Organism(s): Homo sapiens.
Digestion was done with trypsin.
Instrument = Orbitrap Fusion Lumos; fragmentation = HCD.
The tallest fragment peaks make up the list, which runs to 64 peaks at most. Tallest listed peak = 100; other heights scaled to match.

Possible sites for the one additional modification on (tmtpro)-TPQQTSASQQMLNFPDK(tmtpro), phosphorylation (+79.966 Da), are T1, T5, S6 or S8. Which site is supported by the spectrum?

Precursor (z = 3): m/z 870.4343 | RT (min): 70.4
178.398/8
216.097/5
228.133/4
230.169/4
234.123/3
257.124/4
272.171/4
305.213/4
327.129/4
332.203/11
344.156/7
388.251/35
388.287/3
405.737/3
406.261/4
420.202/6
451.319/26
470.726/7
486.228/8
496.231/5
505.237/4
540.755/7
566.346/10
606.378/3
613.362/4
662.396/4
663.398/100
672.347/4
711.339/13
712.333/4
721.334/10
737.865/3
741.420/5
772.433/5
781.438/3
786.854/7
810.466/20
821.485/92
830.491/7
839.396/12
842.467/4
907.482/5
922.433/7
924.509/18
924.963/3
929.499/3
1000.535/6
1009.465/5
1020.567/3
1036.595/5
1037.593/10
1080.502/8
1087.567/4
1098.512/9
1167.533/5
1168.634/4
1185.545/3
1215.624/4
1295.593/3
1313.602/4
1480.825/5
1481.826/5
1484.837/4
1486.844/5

The modification must be on T1, not on T5, to fit b1 at 486.228, b3 at 711.339 and b4 at 839.396. When tested against b1 at 486.228, b3 at 711.339 and b4 at 839.396, the placement at T1 holds and the placement at S6 does not. It is T1, and not S8, that fits b3 at 711.339, b4 at 839.396 and b7 at 1098.512. T1 bears the modification, and the peptide is (tmtpro)-T(ph)PQQTSASQQMLNFPDK(tmtpro).

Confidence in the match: 0.99
Explained peaks: int(SQ) (216.097); int(LN) (228.133); int(QQ) (257.124); intact tag (305.213); y3(2+) (332.203); int(SQQ) (344.156); y4(2+) (405.737); y1 (451.319); b1 (486.228); y2 (566.346); b3-H3PO4 (613.362); y3 (663.398); b3 (711.339); b4-H3PO4 (741.420); y4 (810.466); b4 (839.396); b5-H3PO4 (842.467); y5-NH3 (907.482); b5-H2O (922.433); y5 (924.509); b6-H3PO4 (929.499); b7-H3PO4 (1000.535); b6-H2O (1009.465); y6-NH3 (1020.567); y6 (1037.593); b7-H2O (1080.502); b8-H3PO4 (1087.567); b7 (1098.512); b8-H2O (1167.533); y7 (1168.634); b8 (1185.545); b9-H3PO4 (1215.624); b9-H2O (1295.593); b9 (1313.602)